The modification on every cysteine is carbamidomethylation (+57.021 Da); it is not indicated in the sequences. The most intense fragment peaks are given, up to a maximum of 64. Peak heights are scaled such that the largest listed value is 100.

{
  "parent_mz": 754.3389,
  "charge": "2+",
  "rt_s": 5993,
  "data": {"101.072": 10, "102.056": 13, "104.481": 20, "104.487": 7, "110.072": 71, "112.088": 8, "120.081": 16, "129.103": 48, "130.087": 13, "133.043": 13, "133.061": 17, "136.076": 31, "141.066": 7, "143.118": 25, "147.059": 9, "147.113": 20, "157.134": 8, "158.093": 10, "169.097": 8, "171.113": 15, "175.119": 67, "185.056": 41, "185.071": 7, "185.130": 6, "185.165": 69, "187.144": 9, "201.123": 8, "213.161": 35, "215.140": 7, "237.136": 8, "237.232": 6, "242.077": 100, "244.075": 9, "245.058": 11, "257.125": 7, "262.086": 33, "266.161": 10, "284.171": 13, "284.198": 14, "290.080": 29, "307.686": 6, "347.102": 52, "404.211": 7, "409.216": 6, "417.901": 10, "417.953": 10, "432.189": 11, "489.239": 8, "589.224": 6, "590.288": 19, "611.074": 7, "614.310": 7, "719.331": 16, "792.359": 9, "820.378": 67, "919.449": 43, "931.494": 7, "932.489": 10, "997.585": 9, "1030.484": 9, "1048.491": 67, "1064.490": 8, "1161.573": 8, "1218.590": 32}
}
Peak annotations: none made
Candidate: unidentified

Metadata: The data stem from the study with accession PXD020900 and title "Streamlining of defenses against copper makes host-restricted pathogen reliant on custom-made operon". Sample from Bordetella bronchiseptica. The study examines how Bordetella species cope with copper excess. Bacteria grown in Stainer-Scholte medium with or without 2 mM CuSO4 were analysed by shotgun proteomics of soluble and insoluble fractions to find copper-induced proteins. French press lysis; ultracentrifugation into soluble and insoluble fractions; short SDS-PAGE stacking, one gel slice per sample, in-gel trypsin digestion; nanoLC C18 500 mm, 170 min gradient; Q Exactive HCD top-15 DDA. Conditions of this sample: material: cells; medium: Stainer-Scholte medium. Digestion was done with trypsin. Instrument: Q Exactive.